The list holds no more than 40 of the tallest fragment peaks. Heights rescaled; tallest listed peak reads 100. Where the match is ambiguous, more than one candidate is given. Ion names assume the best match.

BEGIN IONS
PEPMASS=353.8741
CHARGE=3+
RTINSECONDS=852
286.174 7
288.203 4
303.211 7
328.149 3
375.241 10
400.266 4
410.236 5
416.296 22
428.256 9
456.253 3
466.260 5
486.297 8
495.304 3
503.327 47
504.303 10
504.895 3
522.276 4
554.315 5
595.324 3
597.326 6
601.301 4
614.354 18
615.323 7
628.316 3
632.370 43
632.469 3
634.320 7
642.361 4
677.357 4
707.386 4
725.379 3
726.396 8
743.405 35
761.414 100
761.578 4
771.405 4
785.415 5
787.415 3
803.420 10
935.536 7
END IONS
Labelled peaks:
303.211 → y2
416.296 → y3
503.327 → y4
632.370 → y5
761.414 → y6
466.260 → y8 2+
428.256 → b4
486.297 → y4-NH3
614.354 → y5-H2O
743.405 → y6-H2O
410.236 → b4-H2O
ID: KGIEESLRK
Certainty: 99%
Chemical formula: C45H82N14O15 | Monoisotopic mass: 1058.6084 Da | Backbone bonds with an ion: 6 of 8 | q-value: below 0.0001 | Protein: Hydroxyacyl-coenzyme A dehydrogenase, mitochondrial (HADH, Q16836)

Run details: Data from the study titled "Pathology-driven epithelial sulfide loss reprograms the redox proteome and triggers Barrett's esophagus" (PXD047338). The sample material stems from Homo sapiens. Recorded for this sample: material: esophageal biopsy. Proteolytic enzyme: trypsin. For these measurements the instrument was timsTOF Pro 2.